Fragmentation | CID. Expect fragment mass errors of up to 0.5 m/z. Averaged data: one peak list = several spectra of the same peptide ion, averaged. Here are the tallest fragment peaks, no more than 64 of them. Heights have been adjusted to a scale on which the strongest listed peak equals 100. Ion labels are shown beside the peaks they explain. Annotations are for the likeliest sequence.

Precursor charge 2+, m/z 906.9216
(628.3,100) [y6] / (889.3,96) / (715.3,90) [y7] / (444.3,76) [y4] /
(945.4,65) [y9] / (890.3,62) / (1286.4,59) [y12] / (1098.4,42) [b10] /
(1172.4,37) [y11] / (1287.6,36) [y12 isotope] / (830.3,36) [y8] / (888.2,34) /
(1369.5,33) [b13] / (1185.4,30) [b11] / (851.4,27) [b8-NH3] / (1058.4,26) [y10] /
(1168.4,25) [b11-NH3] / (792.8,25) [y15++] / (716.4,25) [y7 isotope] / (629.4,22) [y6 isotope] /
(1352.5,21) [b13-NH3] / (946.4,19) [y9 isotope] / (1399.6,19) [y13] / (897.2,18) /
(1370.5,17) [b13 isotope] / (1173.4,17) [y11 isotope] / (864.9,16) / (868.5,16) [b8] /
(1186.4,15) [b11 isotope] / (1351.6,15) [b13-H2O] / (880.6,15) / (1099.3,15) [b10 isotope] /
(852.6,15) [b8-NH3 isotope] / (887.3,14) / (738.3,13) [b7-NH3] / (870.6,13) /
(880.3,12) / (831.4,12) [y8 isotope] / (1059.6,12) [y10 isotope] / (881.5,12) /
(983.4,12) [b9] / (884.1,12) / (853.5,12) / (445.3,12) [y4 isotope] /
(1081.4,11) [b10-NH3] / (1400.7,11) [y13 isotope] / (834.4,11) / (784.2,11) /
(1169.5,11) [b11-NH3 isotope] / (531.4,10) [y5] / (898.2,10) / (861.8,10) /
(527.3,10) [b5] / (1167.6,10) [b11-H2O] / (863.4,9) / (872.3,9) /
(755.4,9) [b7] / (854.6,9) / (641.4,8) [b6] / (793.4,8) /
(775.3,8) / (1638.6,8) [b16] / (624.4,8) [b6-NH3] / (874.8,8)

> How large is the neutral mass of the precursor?
It is 1811.829 Da, since (m/z − 1.00728) × 2 gives that value.

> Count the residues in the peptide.
Its length is 17 residues.

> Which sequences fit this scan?
VENALNNLDDSPSPGDR (very strong)

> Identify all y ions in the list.
y4, y5, y6, y7, y8, y9, y10, y11, y12, y13 and y15.

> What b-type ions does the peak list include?
b5, b6, b7, b8, b9, b10, b11, b13 and b16.

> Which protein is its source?
Protein Shroom2 (Shroom2, Q7TP36), residues 1319 to 1335.